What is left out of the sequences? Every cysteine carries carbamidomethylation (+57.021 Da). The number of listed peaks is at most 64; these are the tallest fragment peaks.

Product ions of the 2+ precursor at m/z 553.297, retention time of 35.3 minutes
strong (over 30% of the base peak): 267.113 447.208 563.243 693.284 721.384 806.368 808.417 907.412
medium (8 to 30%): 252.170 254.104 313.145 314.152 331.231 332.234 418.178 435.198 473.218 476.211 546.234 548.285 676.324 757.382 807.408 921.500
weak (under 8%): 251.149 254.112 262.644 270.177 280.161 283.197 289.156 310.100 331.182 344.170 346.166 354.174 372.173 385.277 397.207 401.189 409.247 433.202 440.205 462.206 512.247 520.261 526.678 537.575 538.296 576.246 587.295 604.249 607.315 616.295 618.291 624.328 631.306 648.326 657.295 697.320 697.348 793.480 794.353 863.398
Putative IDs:
* SPLSPSQYVK [0.99]
Modifications: none
Calculated mass: 1104.5815 Da
Intensity explained: 18%
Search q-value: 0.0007
Precursor neutral mass: 1104.579 Da
Peak labels: 270.18 a3, 280.16 b3-H2O, 409.25 y3, 624.33 y5, 697.35 b7, 721.38 y6, 808.42 y7, 921.50 y8

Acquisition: Digestion was done with trypsin. For these measurements the instrument was timsTOF Pro.